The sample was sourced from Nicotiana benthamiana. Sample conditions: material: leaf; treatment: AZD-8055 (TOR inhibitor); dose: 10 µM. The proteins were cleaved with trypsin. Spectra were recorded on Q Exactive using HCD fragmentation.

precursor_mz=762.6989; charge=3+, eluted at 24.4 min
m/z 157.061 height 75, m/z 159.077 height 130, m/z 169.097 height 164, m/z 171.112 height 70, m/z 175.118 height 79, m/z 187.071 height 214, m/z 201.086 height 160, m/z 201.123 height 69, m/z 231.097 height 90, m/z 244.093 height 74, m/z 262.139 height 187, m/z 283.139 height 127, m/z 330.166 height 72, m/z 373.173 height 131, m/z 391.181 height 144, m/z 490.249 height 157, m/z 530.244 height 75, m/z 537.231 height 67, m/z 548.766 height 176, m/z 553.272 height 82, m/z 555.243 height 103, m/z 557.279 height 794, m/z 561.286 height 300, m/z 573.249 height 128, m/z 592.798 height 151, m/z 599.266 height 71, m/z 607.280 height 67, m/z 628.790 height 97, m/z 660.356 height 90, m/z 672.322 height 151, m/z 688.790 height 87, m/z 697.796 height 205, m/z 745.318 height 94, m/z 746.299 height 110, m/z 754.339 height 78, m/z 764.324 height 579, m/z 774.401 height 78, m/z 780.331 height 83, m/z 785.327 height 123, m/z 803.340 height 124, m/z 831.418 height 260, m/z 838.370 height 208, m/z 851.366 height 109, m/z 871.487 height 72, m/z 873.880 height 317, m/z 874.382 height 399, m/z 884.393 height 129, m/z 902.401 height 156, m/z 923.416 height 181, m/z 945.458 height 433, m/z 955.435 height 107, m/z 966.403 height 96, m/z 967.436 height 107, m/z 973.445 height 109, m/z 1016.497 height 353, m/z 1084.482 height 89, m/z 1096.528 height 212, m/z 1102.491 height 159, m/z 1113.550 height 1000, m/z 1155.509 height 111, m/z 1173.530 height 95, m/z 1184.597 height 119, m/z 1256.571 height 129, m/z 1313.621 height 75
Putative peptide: (cam)-EGETVTEVAEAPANGNVAVEDK
Match confidence: 55%
Alternatives: E(cam)GETVTEVAEAPANGNVAVEDK - 20%; EGE(cam)TVTEVAEAPANGNVAVEDK - 10%
Neutral mass: 2285.075 Da
Identified fragments (top candidate): a1 (159.077), internal AP (169.097), internal VA (171.112), b1 (187.071), internal AE (201.086), internal TV (201.123), internal ET (231.097), b2 (244.093), y2 (262.139), internal PAN (283.139), internal ETV (330.166), y3-H2O (373.173), y3 (391.181), y4 (490.249), y11-NH3 2+ (548.766), internal PANGNV (553.272), b5-H2O (555.243), y11 2+ (557.279), y5 (561.286), b5 (573.249), y12 2+ (592.798), y6 (660.356), y7 (774.401), b7-H2O (785.327), b7 (803.340), y8 (831.418), b8-H2O (884.393), b8 (902.401), y9 (945.458), b9-H2O (955.435), b9 (973.445), y10 (1016.497), b10-H2O (1084.482), y11-NH3 (1096.528), b10 (1102.491), y11 (1113.550), b11-H2O (1155.509), b11 (1173.530), y12 (1184.597), y13 (1313.621)